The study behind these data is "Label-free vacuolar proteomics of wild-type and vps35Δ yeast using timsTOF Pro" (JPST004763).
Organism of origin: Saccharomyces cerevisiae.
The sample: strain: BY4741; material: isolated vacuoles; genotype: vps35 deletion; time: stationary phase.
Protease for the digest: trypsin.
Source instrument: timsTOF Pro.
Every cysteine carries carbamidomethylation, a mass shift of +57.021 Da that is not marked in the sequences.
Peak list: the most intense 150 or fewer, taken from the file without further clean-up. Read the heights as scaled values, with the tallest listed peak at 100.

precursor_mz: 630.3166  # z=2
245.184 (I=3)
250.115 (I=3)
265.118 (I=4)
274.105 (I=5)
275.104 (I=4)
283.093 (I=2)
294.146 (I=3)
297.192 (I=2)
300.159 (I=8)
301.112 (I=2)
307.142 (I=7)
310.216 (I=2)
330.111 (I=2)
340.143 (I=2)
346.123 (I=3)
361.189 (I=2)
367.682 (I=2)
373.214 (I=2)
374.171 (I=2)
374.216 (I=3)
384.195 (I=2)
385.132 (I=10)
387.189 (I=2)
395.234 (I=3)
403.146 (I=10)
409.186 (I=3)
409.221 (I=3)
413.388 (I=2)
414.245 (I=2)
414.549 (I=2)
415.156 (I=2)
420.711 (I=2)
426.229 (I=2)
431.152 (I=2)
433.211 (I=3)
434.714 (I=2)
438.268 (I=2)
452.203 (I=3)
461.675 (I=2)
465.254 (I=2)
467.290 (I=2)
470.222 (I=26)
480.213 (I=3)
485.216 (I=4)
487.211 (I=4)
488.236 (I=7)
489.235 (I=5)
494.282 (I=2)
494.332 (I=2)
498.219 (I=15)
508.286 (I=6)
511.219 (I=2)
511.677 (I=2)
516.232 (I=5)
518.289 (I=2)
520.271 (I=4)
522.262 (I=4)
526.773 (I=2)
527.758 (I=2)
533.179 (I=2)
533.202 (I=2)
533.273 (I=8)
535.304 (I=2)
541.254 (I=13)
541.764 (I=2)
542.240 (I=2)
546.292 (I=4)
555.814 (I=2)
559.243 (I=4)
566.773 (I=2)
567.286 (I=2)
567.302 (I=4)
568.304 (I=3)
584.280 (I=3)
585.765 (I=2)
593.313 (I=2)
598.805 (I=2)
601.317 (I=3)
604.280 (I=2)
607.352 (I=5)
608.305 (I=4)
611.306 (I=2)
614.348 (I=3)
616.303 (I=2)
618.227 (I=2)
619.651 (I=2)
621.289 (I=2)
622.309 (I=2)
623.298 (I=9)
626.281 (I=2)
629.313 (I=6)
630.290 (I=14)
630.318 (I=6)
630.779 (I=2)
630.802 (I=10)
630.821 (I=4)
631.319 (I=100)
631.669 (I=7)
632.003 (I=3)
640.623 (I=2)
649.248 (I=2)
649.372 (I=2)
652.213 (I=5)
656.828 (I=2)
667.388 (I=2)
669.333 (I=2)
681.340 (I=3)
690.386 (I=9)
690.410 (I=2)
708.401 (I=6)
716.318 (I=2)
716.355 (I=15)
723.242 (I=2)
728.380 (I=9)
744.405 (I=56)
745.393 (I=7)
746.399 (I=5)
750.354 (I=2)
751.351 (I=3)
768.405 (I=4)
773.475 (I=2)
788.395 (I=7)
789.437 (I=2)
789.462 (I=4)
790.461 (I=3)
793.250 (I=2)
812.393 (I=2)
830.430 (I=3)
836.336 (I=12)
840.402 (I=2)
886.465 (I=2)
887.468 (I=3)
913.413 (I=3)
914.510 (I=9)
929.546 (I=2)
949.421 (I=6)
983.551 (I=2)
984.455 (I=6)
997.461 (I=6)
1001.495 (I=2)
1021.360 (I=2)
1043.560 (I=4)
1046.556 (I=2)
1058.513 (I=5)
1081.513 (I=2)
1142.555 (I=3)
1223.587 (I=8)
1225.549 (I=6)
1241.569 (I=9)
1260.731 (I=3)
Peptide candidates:
#1 ESEGILPNICK: 0.99
Error: -3.2 ppm | Matched intensity: 21% | Bond coverage: 6 of 10 | Precursor neutral mass: 1258.619 Da
Assignments:
744.405,y6
498.219,b5-H2O
385.132,b4-H2O
403.146,b4
914.510,y8
307.142,y2
488.236,a5
630.318,prec(2+)
274.105,internal SEG
516.232,b5
630.821,prec(2+) M+1
485.216,internal PNIC
1043.560,y9
346.123,b3
438.268,internal ILPN
387.189,internal SEGI
611.306,b6-H2O
840.402,b8